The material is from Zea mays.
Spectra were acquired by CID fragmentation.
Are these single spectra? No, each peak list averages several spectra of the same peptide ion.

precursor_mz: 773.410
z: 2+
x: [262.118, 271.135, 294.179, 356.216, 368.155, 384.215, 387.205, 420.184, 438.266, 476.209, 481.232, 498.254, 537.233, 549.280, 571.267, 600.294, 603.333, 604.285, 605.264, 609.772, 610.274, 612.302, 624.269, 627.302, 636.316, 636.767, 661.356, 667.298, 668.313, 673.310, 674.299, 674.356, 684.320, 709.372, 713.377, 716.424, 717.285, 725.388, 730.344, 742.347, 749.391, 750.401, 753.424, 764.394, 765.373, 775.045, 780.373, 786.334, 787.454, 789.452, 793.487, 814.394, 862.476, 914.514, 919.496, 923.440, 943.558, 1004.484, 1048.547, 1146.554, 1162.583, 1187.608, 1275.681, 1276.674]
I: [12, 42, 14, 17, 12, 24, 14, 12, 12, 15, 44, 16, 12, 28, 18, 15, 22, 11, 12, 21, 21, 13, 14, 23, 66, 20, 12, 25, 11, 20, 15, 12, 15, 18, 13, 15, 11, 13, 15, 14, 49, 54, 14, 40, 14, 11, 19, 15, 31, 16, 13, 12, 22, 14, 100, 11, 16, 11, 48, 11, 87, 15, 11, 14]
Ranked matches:
1) GAAALNEGILSSVSEK - 99%
Modified residues: none
Molecular formula: C65H112N18O25
Backbone bonds with an ion: 9 of 15
Order not fixed by the main ion series: G1-A2, S12-K16
Peak identities: y5 (549.280), y6 (636.316), y7 (749.391), y8 (862.476), y9 (919.496), y10 (1048.547), y11 (1162.583), y12 (1275.681), y14^2+ (709.372), b4 (271.135), b5 (384.215), b6 (498.254), b7 (627.302), b8 (684.320), b6-17 (481.232), b7-17 (610.274), b8-17 (667.298), b9-17 (780.373), precursor-18^2+ (764.394), b8-17 isotope (668.313), y12 isotope (1276.674)